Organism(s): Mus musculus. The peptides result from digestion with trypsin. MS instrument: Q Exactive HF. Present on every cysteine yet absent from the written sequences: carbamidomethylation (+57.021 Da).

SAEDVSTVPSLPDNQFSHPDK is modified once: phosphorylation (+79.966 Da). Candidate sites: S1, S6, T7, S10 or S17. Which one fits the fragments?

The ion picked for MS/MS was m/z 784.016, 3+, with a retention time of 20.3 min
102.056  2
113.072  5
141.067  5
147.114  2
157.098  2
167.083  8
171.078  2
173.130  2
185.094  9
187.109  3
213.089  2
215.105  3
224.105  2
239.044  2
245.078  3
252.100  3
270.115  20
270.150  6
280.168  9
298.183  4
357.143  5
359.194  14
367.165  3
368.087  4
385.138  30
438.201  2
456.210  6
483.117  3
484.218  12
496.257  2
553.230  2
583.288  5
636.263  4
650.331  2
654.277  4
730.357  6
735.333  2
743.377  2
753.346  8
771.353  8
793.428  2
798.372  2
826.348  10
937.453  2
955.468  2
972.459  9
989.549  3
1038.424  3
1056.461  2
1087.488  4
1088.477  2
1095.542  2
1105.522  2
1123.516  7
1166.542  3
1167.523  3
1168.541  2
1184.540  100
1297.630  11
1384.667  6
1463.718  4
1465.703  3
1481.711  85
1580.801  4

The modification must be on S1, not on S6, to fit b2 at 239.044, b3 at 368.087 and b4 at 483.117. The ion evidence from b2 at 239.044, b3 at 368.087 and b4 at 483.117 matches a modified S1 and not a modification on T7. b3 at 368.087, y12 at 1384.667 and y13 at 1481.711 can be explained by S1 but not by S10. Localized to S1: S(ph)AEDVSTVPSLPDNQFSHPDK.

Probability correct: 99%
Ions assigned:
ion	m/z
y1	147.114
y3	359.194
y4	496.257
y5	583.288
y6	730.357
y8	972.459
y9	1087.488
y10	1184.540
y11	1297.630
y12	1384.667
y13	1481.711
b2	239.044
b3	368.087
b4	483.117
y10-NH3	1167.523
b2-H3PO4	141.067
b4-H3PO4	385.138
b8-H3PO4	771.353
internal-PS-CO	157.098
internal-PS-H2O	167.083
internal-PS	185.094
internal-VS	187.109
internal-PD	213.089
internal-DV	215.105
internal-ED	245.078
immonium E	102.056